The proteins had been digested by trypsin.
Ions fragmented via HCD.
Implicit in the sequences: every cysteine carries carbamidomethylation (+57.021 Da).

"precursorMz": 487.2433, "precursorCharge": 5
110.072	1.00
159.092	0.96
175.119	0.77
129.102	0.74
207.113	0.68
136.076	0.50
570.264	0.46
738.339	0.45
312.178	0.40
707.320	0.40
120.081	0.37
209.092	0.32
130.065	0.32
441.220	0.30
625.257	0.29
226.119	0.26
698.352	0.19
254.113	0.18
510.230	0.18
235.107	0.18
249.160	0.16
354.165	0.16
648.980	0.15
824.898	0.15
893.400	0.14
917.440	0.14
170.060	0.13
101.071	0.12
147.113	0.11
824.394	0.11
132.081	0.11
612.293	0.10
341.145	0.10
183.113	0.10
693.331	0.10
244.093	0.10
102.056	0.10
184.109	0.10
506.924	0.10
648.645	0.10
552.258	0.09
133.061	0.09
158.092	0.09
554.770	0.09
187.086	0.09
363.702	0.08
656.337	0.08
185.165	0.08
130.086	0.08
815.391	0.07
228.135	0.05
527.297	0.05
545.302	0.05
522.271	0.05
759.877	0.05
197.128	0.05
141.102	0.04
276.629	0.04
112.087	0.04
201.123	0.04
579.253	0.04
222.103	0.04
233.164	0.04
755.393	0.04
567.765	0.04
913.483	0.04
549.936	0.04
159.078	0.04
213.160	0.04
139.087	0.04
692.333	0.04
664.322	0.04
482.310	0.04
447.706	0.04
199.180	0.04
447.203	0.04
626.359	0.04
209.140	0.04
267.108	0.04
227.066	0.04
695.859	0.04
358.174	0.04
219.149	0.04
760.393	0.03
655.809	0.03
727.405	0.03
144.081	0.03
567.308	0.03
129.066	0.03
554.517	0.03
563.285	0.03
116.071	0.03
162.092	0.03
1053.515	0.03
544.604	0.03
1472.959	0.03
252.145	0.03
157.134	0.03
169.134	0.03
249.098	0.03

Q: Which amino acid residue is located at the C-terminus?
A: Arginine (R)

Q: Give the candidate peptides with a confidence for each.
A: LNKDQWEERIQVWHEEHR (confident)

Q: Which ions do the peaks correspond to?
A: 175.12 (y1) | 312.18 (y2) | 441.22 (y3) | 570.26 (y4) | 707.32 (y5) | 354.17 (y5²⁺) | 893.40 (y6) | 447.20 (y6²⁺) | 759.88 (y11²⁺) | 506.92 (y11³⁺) | 824.39 (y12²⁺) | 549.94 (y12³⁺) | 917.44 (y13²⁺) | 228.14 (b2) | 158.09 (y1-NH3) | 552.26 (y4-H2O) | 276.63 (y4-H2O²⁺) | 815.39 (y12-H2O²⁺) | 358.17 (internal-NKD) | 527.30 (internal-ERIQ) | 101.07 (Q immonium) | 102.06 (E immonium) | 110.07 (H immonium) | 112.09 (R-NH3 immonium) | 159.09 (W immonium) | 447.71 (y6²⁺ 13C) | 824.90 (y12²⁺ 13C)

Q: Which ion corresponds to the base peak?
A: The ion H immonium gives the peak at m/z 110.072; it corresponds to the immonium ion of histidine.

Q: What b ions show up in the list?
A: b2.

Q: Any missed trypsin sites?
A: 2, C-terminal to K3 and R9.

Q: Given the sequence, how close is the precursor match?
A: Compared with the calculated m/z (487.2429), the error amounts to +0.8 ppm.